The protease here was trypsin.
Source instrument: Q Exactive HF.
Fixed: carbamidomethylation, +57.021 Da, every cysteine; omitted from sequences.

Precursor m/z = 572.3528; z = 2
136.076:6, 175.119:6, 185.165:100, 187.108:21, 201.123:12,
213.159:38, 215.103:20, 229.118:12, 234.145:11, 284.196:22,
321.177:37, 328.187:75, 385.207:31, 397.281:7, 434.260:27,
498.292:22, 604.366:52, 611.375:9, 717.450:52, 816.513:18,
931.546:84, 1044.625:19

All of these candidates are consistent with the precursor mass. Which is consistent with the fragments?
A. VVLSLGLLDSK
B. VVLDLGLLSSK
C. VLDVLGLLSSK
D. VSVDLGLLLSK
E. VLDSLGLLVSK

Chosen: C (VLDVLGLLSSK).

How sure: 0.99
Matched peaks:
- 185.17: a2
- 187.11: int. DV-CO
- 201.12: int. LS
- 213.16: b2
- 215.10: int. DV
- 229.12: int. LD
- 234.15: y2
- 284.20: int. LGL
- 321.18: y3
- 328.19: b3
- 385.21: int. DVLG
- 397.28: int. LGLL
- 434.26: y4
- 604.37: y6
- 717.45: y7
- 816.51: y8
- 931.55: y9
- 1044.63: y10